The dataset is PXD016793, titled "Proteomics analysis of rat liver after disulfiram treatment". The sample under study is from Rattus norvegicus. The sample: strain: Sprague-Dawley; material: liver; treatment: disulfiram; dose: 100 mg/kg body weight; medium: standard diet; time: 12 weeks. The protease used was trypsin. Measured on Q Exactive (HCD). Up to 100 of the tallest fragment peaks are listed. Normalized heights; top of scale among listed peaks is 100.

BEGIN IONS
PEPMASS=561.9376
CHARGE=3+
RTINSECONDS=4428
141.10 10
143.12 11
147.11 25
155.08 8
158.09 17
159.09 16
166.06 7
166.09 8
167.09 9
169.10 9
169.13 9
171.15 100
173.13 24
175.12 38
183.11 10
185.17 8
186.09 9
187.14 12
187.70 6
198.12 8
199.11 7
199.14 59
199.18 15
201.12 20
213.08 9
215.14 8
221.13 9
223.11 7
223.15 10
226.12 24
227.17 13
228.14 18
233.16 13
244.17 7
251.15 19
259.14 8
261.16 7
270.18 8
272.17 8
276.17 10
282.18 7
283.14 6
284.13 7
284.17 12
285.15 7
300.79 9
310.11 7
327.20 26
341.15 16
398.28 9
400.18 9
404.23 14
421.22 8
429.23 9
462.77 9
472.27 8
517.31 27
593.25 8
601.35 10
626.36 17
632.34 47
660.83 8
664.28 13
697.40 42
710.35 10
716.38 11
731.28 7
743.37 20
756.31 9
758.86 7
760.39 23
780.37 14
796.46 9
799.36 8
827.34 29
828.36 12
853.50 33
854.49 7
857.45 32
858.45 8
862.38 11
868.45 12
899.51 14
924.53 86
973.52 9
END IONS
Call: (+57.02)-APDHWYPQDLQTR, possible, 40%; APDH(+57.02)WYPQDLQTR, unlikely, 25%; none of these, unlikely, 35%
Positional isomers that this scan does not fully resolve.
Measured neutral mass: 1682.791 Da
Fragment matches, taking the likeliest candidate: 158.09: y1-NH3 | 159.09: imm(W) | 175.12: y1 | 198.12: a2 | 226.12: b2 | 259.14: y2-NH3 | 276.17: y2 | 341.15: b3 | 404.23: y3 | 429.23: y7++ | 517.31: y4 | 632.34: y5 | 664.28: b5 | 743.37: y6-NH3 | 760.39: y6 | 799.36: a6 | 827.34: b6 | 857.45: y7